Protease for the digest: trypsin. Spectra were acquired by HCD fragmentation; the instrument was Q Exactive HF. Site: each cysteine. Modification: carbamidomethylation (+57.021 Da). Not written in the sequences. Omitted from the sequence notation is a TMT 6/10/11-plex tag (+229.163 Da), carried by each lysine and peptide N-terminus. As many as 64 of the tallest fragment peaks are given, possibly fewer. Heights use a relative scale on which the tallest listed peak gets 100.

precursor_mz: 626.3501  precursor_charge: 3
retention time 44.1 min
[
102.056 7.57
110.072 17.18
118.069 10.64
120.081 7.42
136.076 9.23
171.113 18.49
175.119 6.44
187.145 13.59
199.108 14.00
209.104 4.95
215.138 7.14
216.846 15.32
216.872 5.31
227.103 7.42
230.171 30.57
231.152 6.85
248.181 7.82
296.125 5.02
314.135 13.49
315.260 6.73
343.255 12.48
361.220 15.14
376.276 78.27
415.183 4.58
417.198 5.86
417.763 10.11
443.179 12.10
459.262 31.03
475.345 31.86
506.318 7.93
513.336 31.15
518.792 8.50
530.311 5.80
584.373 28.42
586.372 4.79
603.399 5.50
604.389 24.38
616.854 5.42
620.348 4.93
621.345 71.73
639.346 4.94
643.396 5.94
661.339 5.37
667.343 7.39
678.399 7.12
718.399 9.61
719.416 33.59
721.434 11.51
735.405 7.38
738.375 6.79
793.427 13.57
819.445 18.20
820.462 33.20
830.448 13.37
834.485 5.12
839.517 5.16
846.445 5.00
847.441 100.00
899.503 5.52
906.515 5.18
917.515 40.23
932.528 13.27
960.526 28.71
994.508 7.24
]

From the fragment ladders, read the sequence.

Precursor record: m/z 626.3501 | charge 3+ | neutral mass 1876.028 Da.

Beginning at water plus a proton (19.018), read the y ions from the C-terminus:
y1 376.276: +357.258 = K(+229.16)
y2 475.345: +99.069 = V
y3 604.389: +129.044 = E
y4 719.416: +115.027 = D
y5 820.462: +101.046 = T
y6 917.515: +97.053 = P
Intact peptide (MH+) less the final y ion: 959.52 = a gap of unknown composition

Reading from the N-terminal end, the b series starts at a proton (1.007):
b1 343.255: +342.248 = L/I with the terminal +229.16
b2 506.318: +163.063 = Y
b3 621.345: +115.027 = D
b4 718.399: +97.054 = P
b5 847.441: +129.042 = E
b6 960.526: +113.085 = L/I

The peptide assignment is IYDPEIPTDEVK, for which the calculated mass is 1876.024 Da. Note that the steps do not separate L from I.

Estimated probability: 99%
Ions assigned: 102.06 [Imm-E], 136.08 [Imm-Y], 171.11 [int(PT-CO)], 199.11 [int(PT)], 227.10 [int(PE)], 230.17 [tag ion], 296.13 [int(PTD-H2O)], 314.14 [int(PTD)], 315.26 [a1], 343.26 [b1], 376.28 [y1], 443.18 [int(PTDE)], 459.26 [y6^2], 475.35 [y2], 506.32 [b2], 586.37 [y3-H2O], 604.39 [y3], 620.35 [precursor-H2O^3], 621.35 [b3], 718.40 [b4], 719.42 [y4], 819.45 [a5], 820.46 [y5], 847.44 [b5], 899.50 [y6-H2O], 917.52 [y6], 932.53 [a6], 960.53 [b6]